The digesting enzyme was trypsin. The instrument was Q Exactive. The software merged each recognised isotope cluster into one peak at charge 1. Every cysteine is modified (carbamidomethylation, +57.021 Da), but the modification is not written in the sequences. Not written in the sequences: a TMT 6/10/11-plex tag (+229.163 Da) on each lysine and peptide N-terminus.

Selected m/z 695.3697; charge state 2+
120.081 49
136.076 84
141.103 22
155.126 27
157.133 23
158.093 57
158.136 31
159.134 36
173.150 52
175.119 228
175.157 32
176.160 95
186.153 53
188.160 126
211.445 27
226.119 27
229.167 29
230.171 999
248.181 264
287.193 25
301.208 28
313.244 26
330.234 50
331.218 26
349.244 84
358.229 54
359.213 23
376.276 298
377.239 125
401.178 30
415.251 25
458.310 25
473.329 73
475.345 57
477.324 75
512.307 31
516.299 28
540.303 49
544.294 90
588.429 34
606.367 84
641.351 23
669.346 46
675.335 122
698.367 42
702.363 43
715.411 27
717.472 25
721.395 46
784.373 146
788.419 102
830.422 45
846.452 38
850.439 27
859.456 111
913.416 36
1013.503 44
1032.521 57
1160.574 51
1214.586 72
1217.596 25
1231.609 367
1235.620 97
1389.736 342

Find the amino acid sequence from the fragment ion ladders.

Since the precursor at m/z 695.3697 has charge 2+, its neutral mass is 1388.725 Da.

y ladder as read from the C-terminus, with water plus a proton (19.018) as the base:
y1 175.119: +156.101 = R
y(n) 715.411: +540.292 = residues not identified by this step
y(n) 846.452: +131.041 = M
y(n) 1032.521: +186.069 = a gap that could be W, or A + D, or E + G
Gap from the last y ion to MH+: 357.21 = Q with the terminal +229.16

b series from the N-terminal end, starting value H+ (1.007):
b1 358.229: +357.222 = Q with the terminal +229.16
b2 415.251: +57.022 = G
b3 544.294: +129.043 = E
b4 675.335: +131.041 = M
b5 788.419: +113.084 = L/I
b6 859.456: +71.037 = A

b 859.456 plus y 175.119 differs from the neutral mass plus two protons by 356.16 = residues not identified by this step

Reading, N- to C-terminus: QGEMLA<gap 356.16>R (unresolved stretches are given as masses). Mass does not tell L from I, so L stands for either.

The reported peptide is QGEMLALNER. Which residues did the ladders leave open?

356.16 Da is LNE, whose residues add up to 356.170.
Its calculated mass is 1388.728 Da, and the precursor gives 1388.725.

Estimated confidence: firm, 99%
Fragment annotation:
| m/z | ion |
|---|---|
| 158.093 | y1-17 |
| 175.119 | y1 |
| 230.171 | tag ion |
| 330.234 | a1 |
| 358.229 | b1 |
| 401.178 | y3-17 |
| 415.251 | b2 |
| 516.299 | a3 |
| 544.294 | b3 |
| 675.335 | b4 |
| 715.411 | y6 |
| 788.419 | b5 |
| 846.452 | y7 |
| 859.456 | b6 |
| 1032.521 | y9 |
| 1389.736 | prec |